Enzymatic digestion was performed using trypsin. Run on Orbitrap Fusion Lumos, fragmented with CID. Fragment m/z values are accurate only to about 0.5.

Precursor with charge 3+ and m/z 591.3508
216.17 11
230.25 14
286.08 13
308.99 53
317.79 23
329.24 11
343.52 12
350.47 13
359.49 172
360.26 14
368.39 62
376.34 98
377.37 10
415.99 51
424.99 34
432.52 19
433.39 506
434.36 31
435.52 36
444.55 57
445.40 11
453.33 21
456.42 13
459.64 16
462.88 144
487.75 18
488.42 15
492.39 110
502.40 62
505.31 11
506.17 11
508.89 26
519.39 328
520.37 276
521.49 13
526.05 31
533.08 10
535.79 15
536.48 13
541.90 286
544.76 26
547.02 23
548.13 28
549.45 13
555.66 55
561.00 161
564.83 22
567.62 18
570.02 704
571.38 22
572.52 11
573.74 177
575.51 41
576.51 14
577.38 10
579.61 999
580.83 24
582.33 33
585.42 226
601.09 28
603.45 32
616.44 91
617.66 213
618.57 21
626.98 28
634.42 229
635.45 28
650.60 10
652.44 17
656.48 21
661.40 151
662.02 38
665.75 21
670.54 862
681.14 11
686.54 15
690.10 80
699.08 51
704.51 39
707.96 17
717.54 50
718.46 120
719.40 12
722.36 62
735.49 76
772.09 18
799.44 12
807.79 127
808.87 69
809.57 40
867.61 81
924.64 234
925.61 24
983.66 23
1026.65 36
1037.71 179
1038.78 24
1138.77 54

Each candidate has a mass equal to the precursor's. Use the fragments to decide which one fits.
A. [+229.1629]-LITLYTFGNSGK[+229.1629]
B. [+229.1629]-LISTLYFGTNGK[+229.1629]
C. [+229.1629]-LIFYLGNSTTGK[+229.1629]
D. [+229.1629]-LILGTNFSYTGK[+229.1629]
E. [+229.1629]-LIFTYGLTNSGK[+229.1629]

[+229.1629]-LIFTYGLTNSGK[+229.1629], listed as E.

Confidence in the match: 0.99
Peak annotations: {"670.54": "b10^2", "570.02": "b8^2", "433.39": "y2", "519.39": "b7^2", "520.37": "y3", "924.64": "b6", "634.42": "y4", "1037.71": "b7", "561.00": "b8-18^2", "661.40": "b10-18^2", "462.88": "b6^2", "718.46": "y5-17", "376.34": "y1", "616.44": "y4-18", "867.61": "b5", "735.49": "y5", "368.39": "y5^2", "502.40": "y3-18", "1138.77": "b8", "699.08": "b11^2", "717.54": "y5-18", "575.51": "a3", "704.51": "b4", "424.99": "y6^2", "603.45": "b3", "434.36": "y2 13C", "635.45": "y4 13C", "626.98": "b9^2", "925.61": "b6 13C", "1038.78": "b7 13C", "317.79": "y4^2", "453.33": "y7^2", "521.49": "y3 13C", "719.40": "y5-17 13C", "377.37": "y1 13C"}